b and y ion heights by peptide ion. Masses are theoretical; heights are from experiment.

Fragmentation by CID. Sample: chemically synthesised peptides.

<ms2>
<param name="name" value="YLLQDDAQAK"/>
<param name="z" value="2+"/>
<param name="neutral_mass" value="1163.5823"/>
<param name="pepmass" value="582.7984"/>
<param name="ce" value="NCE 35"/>
<mz>218.150 277.155 346.208 388.183 390.239 417.246 444.725 501.267 518.297 532.273 633.324 647.299 748.351 775.358 819.388 888.442 947.447 1001.526 1018.484</mz>
<y>3 45 3 2 10 6 39 5 8 9 5 40 3 55 2 100 4 4 3</y>
<ion>"y2" "b2" "y3" "y7 2+" "b3" "y4" "y8 2+" "y9 2+" "b4" "y5" "b5" "y6" "b6" "y7" "b7" "y8" "b8" "y9" "b9"</ion>
</ms2>

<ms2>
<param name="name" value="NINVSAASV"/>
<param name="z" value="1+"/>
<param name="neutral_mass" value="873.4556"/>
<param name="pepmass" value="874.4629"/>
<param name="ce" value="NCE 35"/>
<mz>342.177 434.225 441.246 528.278 533.293 599.315 647.336 670.352 757.384 760.420</mz>
<y>5 3 15 8 4 20 9 89 100 1</y>
<ion>"b3" "y5" "b4" "b5" "y6" "b6" "y7" "b7" "b8" "y8"</ion>
</ms2>

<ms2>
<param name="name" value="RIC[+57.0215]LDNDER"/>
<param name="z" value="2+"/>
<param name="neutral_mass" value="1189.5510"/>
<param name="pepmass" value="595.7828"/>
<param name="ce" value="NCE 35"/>
<mz>175.119 304.162 533.231 543.307 658.334 887.404 1016.447 1034.457</mz>
<y>4 62 16 1 21 100 6 2</y>
<ion>"y1" "y2" "y4" "b4" "b5" "b7" "b8" "y8"</ion>
</ms2>

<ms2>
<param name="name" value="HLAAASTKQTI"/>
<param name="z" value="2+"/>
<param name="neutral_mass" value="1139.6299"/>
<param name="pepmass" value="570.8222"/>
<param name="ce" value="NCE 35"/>
<mz>233.150 251.150 322.187 339.195 361.208 374.714 390.722 393.224 410.232 445.751 454.751 464.262 489.303 502.293 505.275 551.294 590.351 652.341 677.383 748.420 780.436 819.457 890.494 908.495 1003.578 1009.543</mz>
<y>8 82 13 3 7 3 1 15 1 18 20 31 11 3 86 13 8 14 17 21 44 28 100 13 11 1</y>
<ion>"y2" "b2" "b3" "y6 2+" "y3" "y7 2+" "b8 2+" "b4" "y8 2+" "y9 2+" "b9 2+" "b5" "y4" "y10 2+" "b10 2+" "b6" "y5" "b7" "y6" "y7" "b8" "y8" "y9" "b9" "y10" "b10"</ion>
</ms2>

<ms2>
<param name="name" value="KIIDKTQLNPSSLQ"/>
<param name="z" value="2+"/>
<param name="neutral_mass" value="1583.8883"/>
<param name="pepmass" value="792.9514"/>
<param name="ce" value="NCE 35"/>
<mz>242.186 260.160 347.193 355.270 414.253 434.225 470.297 470.795 527.816 531.277 558.306 576.343 598.392 619.859 645.320 663.375 672.362 699.440 719.917 728.904 758.404 827.499 886.463 940.583 987.511 1054.625 1115.605 1151.678 1230.632 1238.710 1325.742 1343.717 1438.826 1456.801</mz>
<y>1 5 3 7 2 3 18 4 3 87 5 3 16 5 38 29 6 10 85 25 23 13 8 48 12 100 52 4 13 6 11 12 10 7</y>
<ion>"b2" "y2" "y3" "b3" "b7 2+" "y4" "b4" "b8 2+" "b9 2+" "y5" "y10 2+" "b10 2+" "b5" "b11 2+" "y6" "b12 2+" "y12 2+" "b6" "b13 2+" "y13 2+" "y7" "b7" "y8" "b8" "y9" "b9" "y10" "b10" "y11" "b11" "b12" "y12" "b13" "y13"</ion>
</ms2>